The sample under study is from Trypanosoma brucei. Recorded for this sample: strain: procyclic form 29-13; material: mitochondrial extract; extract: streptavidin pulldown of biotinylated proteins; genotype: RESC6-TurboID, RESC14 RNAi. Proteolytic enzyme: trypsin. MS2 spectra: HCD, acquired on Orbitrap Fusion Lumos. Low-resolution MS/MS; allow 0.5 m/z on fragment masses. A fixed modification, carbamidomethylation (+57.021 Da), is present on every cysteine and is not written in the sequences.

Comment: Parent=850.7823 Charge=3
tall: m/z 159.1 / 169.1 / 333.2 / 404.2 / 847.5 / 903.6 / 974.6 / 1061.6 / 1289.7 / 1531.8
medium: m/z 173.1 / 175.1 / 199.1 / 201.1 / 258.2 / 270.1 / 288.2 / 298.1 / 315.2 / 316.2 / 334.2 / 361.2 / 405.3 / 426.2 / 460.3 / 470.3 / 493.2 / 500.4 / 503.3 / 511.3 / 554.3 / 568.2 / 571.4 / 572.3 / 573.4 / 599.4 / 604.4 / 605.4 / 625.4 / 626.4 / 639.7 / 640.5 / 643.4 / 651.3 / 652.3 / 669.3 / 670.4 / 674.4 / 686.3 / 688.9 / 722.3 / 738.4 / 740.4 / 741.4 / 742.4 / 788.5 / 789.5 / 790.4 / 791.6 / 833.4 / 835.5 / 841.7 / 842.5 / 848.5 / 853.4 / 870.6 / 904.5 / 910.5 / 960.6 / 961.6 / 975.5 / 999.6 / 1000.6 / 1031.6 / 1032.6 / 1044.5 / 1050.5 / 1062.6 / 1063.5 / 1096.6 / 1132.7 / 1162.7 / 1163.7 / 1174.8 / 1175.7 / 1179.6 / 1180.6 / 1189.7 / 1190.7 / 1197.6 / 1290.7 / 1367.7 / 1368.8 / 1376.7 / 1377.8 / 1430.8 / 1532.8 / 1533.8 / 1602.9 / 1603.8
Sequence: LLKDTVAEEYVDLSADNTLVSVR
P(correct): 99%
PTMs: none | Elemental formula: C111H184N28O40 | Precursor mass error: +1.0 ppm | Explained intensity: 35% | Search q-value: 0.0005 | From protein: Uncharacterized protein (Tb10.389.1160, Q388Z1) | Observed mass: 2549.325 Da
Peak assignments: y1 at 175.1; y3 at 361.2; y4 at 460.3; b4 at 470.3; b9++ at 500.4; b5-NH3 at 554.3; b5 at 571.4; b5 isotope at 572.3; y5 at 573.4; b6 at 670.4; y6 at 674.4; b12++ at 688.9; y7 at 788.5; y7 isotope at 789.5; b8 at 870.6; y8 at 903.6; y8 isotope at 904.5; y9 at 974.6; y9 isotope at 975.5; b9 at 999.6; b9 isotope at 1000.6; y10 at 1061.6; y10 isotope at 1062.6; b10 or y21++ at 1162.7; y11 at 1174.8; y11 isotope at 1175.7; b22-H2O++ at 1179.6; y12 at 1289.7; y12 isotope at 1290.7; b12 at 1376.7; b12 isotope at 1377.8